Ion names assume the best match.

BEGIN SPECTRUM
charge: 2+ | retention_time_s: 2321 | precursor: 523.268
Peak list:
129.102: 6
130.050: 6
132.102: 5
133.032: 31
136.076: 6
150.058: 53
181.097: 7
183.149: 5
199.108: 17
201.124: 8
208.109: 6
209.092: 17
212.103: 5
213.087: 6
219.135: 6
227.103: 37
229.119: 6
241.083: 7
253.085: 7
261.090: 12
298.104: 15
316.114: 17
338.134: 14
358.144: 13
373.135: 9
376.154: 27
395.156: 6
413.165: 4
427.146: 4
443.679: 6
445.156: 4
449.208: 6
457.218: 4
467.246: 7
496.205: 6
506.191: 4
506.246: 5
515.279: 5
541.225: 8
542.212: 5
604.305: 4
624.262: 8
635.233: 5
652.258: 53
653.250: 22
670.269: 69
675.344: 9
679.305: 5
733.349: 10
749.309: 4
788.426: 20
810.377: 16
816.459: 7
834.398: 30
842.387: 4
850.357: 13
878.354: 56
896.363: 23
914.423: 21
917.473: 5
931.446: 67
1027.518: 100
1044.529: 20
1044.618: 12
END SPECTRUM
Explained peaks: 132.102 y1, 201.124 y2-18, 219.135 y2, 241.083 b2-17, 449.208 b8-17^2, 675.344 y6, 788.426 y7, 810.377 b7-17, 914.423 b8, 917.473 y8
Suggested sequence: QELDRANSL
Certainty: 90%
Formula: C42H72N14O17
Calculated monoisotopic mass: 1044.5200 Da
Matched intensity: 10%
Backbone bonds with an ion: 5 of 8
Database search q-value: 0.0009

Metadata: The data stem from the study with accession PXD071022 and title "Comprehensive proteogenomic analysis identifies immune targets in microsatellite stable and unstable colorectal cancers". Sample source (organism): Homo sapiens. Sample details: material: primary tumor tissue (large intestine); clinical group: colorectal adenocarcinoma; extract: HLA class I peptides (W6/32 immunoprecipitation). Was there a digestion step? No, the peptides were measured without protease treatment. Instrument of acquisition: Orbitrap Ascend.